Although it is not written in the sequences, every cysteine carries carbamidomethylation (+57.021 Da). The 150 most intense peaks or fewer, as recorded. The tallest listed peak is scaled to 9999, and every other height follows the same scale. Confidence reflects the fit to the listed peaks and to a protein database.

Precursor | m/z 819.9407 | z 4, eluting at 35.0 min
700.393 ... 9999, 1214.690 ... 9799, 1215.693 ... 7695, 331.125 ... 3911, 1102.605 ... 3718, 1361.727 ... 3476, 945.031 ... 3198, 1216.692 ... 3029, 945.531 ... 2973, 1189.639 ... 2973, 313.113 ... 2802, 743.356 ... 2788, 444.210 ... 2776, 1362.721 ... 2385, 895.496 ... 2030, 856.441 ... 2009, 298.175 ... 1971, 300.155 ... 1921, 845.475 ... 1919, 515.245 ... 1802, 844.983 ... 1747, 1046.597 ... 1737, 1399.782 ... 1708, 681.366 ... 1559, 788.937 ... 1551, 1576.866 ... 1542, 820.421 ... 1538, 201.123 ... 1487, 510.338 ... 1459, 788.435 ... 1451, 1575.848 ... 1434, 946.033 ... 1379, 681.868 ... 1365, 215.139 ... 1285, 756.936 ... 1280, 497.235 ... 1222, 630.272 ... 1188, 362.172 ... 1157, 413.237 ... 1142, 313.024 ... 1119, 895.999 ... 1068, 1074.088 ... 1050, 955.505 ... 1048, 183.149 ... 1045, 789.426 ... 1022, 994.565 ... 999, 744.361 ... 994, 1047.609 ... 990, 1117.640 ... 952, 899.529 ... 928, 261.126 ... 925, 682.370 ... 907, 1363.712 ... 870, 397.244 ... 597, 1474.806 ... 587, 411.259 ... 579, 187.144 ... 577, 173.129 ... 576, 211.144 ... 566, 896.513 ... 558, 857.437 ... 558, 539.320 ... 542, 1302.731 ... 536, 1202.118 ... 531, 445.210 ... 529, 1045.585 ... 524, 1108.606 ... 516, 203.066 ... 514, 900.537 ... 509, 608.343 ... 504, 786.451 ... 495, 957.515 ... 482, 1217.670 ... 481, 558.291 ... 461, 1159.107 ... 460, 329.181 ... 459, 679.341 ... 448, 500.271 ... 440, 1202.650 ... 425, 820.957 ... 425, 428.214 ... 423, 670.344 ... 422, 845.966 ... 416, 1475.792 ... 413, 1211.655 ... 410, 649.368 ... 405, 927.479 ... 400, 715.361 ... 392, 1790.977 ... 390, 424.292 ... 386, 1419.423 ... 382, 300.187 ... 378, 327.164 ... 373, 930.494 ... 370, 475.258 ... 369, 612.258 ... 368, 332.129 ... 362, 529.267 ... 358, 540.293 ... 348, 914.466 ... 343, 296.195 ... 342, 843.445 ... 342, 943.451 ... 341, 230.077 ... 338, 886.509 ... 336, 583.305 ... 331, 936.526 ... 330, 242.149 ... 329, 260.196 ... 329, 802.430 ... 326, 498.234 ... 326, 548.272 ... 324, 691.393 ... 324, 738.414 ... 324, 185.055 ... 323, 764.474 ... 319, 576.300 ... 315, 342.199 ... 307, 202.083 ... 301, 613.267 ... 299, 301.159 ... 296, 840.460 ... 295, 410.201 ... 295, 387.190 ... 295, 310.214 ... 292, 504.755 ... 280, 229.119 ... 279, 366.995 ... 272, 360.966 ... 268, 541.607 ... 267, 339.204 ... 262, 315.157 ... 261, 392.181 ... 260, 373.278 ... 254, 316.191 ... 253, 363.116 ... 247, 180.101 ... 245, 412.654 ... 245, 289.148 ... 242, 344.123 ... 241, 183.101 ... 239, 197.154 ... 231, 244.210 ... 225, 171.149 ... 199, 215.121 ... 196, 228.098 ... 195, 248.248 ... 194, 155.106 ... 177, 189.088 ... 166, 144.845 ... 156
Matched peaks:
260.196,y2
373.278,y3
187.144,y3^2
510.338,y4
786.451,y6
899.529,y7
1046.597,y8
1117.640,y9
1214.690,y10
1361.727,y11
681.366,y11^2
1474.806,y12
1575.848,y13
788.435,y13^2
844.983,y14^2
895.496,y15^2
945.031,y16^2
994.565,y17^2
203.066,b2
331.125,b3
444.210,b4
515.245,b5
630.272,b6
743.356,b7
856.441,b8
649.368,y11-CH4SO^2
936.526,y16-NH3^2
1108.606,y20-NH3^2
1202.650,y22-NH3^2
185.055,b2-H2O
313.113,b3-H2O
497.235,b5-H2O
612.258,b6-H2O
715.361,a7
173.129,int. LS-CO
189.088,int. ST
201.123,int. LS
215.139,int. TI
229.119,int. DI
242.149,int. QI
261.126,int. IM(+15.99)
300.155,int. IAD
329.181,int. SQI
342.199,int. DIL
362.172,int. TIM(+15.99)
413.237,int. IADI
428.214,int. QIAD
475.258,int. ITIM(+15.99)
301.159,int. IAD M+1
332.129,b3 M+1
445.210,b4 M+1
498.234,b5-H2O M+1
613.267,b6-H2O M+1
681.868,y11^2 M+1
682.370,y11^2 M+2
744.361,b7 M+1
788.937,y13^2 M+1
857.437,b8 M+1
895.999,y15^2 M+1
900.537,y7 M+1
945.531,y16^2 M+1
946.033,y16^2 M+2
1047.609,y8 M+1
1215.693,y10 M+1
1216.692,y10 M+2
1362.721,y11 M+1
Proposed sequence: DSQIADILSTSGTVVTITIM(+15.99)PAFIFEHIIK
P(correct): 99%
Mods: oxidation on M20; Formula: C149H242N34O46S; Share of listed intensity explained: 62%; Protein's organism: Homo sapiens; Observed mass: 3275.734 Da; Order taken from the database: D1-S2, S9-T13, F25-E26, I29-K30

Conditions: The sample under study is from Homo sapiens. Sample conditions: strain: HEK293T; material: virus-like particles; genotype: GAG-FADD bait. The digestion used trypsin. Ion dissociation was performed by HCD.